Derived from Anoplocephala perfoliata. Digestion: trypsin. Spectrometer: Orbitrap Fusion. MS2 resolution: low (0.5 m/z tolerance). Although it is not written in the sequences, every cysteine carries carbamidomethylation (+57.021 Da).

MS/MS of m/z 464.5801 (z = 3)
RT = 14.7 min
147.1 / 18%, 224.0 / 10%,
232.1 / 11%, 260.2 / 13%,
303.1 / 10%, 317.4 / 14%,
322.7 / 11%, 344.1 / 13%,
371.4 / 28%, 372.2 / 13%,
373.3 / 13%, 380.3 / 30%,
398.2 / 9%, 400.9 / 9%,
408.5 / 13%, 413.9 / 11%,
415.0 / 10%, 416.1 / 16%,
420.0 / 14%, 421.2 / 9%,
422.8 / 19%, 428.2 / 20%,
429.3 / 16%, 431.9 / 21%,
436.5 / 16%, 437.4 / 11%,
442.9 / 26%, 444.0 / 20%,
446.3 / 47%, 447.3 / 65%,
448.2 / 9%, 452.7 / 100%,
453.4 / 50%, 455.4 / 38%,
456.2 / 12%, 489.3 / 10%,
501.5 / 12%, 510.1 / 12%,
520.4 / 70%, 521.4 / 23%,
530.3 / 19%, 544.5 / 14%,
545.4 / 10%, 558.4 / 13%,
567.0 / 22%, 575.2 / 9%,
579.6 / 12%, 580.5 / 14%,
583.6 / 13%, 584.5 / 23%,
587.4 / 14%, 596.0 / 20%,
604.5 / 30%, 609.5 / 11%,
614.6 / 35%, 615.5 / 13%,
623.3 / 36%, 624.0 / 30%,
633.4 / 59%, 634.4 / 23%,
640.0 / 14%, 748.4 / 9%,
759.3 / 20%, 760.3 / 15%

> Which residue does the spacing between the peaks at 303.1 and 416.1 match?
The two peaks differ by 113.0; this matches leucine or isoleucine (L/I), residue mass 113.1.

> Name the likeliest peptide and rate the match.
  SNTLNNDIM[Oxidation]LIK | secure, 99%

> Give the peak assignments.
147.1 [y1] | 260.2 [y2] | 303.1 [b3] | 322.7 [b6(2+)] | 373.3 [y3] | 380.3 [b7(2+)] | 398.2 [b4-18] | 416.1 [b4] | 431.9 [y7(2+)] | 520.4 [y4] | 521.4 [y4 isotope] | 530.3 [b5] | 567.0 [b10(2+)] | 596.0 [y10(2+)] | 614.6 [b11-18(2+)] | 623.3 [b11(2+)] | 633.4 [y5] | 634.4 [y5 isotope] | 748.4 [y6] | 759.3 [b7]

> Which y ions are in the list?
y1, y2, y3, y4, y5, y6, y7 and y10.

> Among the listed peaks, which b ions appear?
b3, b4, b5, b6, b7, b10 and b11.

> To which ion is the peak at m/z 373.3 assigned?
The ion observed at m/z 373.3 is y3. It represents the last 3 residues (LIK), charge 1+.

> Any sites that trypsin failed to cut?
Missed sites: 0.